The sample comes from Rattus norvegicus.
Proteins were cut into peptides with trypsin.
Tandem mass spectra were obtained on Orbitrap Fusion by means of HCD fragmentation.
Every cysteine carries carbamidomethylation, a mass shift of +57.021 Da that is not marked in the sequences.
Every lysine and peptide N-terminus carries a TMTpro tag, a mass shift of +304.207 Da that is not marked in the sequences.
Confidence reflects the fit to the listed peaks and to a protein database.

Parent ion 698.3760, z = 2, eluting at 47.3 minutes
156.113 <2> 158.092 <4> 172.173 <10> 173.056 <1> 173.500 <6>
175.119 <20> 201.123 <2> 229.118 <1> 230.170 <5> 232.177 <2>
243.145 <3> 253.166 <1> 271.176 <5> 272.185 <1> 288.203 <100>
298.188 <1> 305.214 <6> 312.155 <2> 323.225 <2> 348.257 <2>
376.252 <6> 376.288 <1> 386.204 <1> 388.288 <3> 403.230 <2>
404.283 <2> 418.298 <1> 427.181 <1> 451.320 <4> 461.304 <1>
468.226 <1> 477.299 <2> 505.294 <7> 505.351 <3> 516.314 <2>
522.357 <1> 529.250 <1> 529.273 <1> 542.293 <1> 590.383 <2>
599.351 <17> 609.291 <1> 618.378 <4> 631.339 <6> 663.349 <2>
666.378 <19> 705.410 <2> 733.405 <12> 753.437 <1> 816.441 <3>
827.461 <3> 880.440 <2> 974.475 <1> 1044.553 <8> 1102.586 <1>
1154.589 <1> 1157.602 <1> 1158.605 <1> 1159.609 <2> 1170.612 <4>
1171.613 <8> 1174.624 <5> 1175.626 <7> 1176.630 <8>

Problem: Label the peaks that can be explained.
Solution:
ion	m/z
y2	288.203
y1	175.119
p-64^2	666.378
y5-64	599.351
b4	733.405
b7-64	1044.553
b2	505.294
b1	376.252
whole tag	305.214
y2-17	271.176
y1-17	158.092
b3	618.378
b5-64	816.441
y7-64	827.461
a4	705.410
ID-28 internal	201.123
a3	590.383
a1	348.257
y4	516.314
y5	663.349
y3	403.230
a2	477.299
b5	880.440
ID internal	229.118
y3-17	386.204

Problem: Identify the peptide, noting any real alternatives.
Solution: AEIDM(ox)LDIR
Probability: 99%
Alternatives: n/a